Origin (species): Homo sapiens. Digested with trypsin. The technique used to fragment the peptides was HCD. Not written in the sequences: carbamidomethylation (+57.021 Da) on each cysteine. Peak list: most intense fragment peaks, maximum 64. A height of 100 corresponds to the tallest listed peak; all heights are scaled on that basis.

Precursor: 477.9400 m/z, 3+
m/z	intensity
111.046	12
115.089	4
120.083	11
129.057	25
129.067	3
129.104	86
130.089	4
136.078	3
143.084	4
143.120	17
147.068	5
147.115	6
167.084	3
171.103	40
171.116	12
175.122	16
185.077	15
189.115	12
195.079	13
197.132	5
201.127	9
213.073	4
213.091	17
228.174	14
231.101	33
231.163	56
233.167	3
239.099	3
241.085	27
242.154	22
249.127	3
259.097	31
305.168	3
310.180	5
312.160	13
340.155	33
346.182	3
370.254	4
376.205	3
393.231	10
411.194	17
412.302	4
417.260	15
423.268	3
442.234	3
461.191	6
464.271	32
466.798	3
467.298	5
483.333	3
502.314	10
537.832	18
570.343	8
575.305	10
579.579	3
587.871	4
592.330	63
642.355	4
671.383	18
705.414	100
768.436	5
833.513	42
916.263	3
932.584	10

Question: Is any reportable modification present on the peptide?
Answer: None to report.

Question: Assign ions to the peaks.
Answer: 175.122 (y_1), 393.231 (y_3), 464.271 (y_4), 592.330 (y_5), 705.414 (y_6), 833.513 (y_7), 417.260 (y_7++), 932.584 (y_8), 466.798 (y_8++), 502.314 (y_9++), 537.832 (y_10++), 259.097 (b_2), 305.168 (y_2-NH3), 376.205 (y_3-NH3), 575.305 (y_5-NH3), 241.085 (b_2-H2O), 340.155 (b_3-H2O), 411.194 (b_4-H2O), 231.101 (a_2), 115.089 (internal AA-CO), 143.084 (internal AA), 143.120 (internal VA-CO), 171.116 (internal VA), 228.174 (internal VK), 242.154 (internal IQ), 370.254 (internal KIQ), 120.083 (Imm-F)

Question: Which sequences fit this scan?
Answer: EEVAAVKIQAAFR
Reliability: confident